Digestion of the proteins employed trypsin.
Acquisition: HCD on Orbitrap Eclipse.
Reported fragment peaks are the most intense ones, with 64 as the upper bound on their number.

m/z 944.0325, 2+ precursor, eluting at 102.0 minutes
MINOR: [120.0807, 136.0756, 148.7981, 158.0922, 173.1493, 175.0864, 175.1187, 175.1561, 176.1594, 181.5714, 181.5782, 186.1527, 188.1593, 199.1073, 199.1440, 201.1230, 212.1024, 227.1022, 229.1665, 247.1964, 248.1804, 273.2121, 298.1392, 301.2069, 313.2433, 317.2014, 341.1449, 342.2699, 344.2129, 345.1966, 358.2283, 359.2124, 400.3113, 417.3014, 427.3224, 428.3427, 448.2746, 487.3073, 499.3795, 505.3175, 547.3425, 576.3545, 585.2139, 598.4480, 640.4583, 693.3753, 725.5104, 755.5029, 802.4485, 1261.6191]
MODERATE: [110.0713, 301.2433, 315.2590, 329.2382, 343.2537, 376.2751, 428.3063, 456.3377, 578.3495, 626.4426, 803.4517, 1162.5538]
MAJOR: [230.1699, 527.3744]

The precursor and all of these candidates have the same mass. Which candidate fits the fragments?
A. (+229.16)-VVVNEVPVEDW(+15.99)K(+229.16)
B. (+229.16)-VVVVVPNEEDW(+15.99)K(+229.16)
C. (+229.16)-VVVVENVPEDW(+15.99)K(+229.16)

B, that is, (+229.16)-VVVVVPNEEDW(+15.99)K(+229.16). For the b and y ions, the match counts are 6 for A, 10 for B and 8 for C.

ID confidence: 90%
Ions assigned:
230.1699,cleaved tag
301.2433,a1
329.2382,b1
341.1449,PNE internal
376.2751,y1
400.3113,a2
428.3063,b2
499.3795,a3
527.3744,b3
578.3495,y2
585.2139,PNEED internal
598.4480,a4
626.4426,b4
693.3753,y3
725.5104,b5
1162.5538,y7
1261.6191,y8